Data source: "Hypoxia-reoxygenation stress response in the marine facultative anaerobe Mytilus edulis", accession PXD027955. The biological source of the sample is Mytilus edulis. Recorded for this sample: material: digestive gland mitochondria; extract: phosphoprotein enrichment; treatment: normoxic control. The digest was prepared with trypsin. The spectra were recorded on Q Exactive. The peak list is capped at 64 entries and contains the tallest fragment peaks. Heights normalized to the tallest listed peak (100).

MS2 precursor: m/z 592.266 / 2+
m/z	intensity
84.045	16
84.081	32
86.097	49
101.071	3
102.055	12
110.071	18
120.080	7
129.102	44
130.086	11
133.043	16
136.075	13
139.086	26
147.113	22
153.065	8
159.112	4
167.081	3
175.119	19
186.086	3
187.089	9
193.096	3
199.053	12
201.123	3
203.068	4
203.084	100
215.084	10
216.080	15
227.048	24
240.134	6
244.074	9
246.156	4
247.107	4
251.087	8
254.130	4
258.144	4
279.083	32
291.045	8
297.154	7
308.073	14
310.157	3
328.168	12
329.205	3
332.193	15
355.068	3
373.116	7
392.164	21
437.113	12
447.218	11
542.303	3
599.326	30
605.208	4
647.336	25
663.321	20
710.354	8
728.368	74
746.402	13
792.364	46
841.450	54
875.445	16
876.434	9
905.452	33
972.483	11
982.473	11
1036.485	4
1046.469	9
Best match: M(ox)MIEGM(ox)NVAR
Match probability: 0.85
Other contenders: -
PTMs: oxidation on M1 and oxidation on M6; Elemental formula: C46H82N14O16S3; Calculated monoisotopic mass: 1182.5195 Da; Order not fixed by the main ion series: G5-V8
Interpreted peaks: immonium E-H2O (84.045), immonium L/I (86.097), immonium E (102.055), y1 (175.119), b2-CH4SO (215.084), y2 (246.156), a2 (251.087), b2 (279.083), b3-CH4SO (328.168), b3 (392.164), y5-CH4SO (542.303), y6-CH4SO (599.326), y6 (663.321), y7-CH4SO (728.368), y7 (792.364), y8-CH4SO (841.450), y8 (905.452), y9 (1036.485)
Another precursor seems to contribute: C(cam)M(ox)EVSLDGQK, 2+, precursor 591.76. Ions: y1 (147.113), b2 (308.073), y3 (332.193), b3 (437.113), y4 (447.218), y6 (647.336), y7 (746.402), y8 (875.445)